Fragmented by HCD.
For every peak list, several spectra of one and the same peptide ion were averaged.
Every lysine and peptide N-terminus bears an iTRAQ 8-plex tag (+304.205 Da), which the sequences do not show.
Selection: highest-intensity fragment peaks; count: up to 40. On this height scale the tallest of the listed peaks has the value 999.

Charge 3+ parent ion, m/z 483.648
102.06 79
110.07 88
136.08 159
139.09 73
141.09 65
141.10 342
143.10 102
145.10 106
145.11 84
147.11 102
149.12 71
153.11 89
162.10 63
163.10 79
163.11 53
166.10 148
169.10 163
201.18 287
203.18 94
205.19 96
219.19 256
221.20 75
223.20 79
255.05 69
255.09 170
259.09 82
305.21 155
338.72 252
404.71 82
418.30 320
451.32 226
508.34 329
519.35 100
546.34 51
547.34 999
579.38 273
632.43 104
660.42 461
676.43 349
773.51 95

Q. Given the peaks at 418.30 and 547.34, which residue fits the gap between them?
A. Peak-to-peak difference 129.04; matches glutamate (E), residue mass 129.04.

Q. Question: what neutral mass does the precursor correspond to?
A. Take the m/z, subtract 1.00728, multiply what remains by 3, and you get 1447.922 Da.

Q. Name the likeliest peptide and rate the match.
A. LEILPAGK - 0.99

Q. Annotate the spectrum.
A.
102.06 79 imm(E)
110.07 88 none
136.08 159 none
139.09 73 none
141.09 65 none
141.10 342 internal PA-CO
143.10 102 none
145.10 106 none
145.11 84 none
147.11 102 none
149.12 71 none
153.11 89 none
162.10 63 none
163.10 79 none
163.11 53 none
166.10 148 none
169.10 163 internal PA
201.18 287 none
203.18 94 none
205.19 96 none
219.19 256 none
221.20 75 none
223.20 79 none
255.05 69 none
255.09 170 none
259.09 82 none
305.21 155 tag ion
338.72 252 y4++
404.71 82 none
418.30 320 b1+
451.32 226 y1+
508.34 329 y2+
519.35 100 a2+
546.34 51 none
547.34 999 b2+
579.38 273 y3+
632.43 104 a3+
660.42 461 b3+
676.43 349 y4+
773.51 95 b4+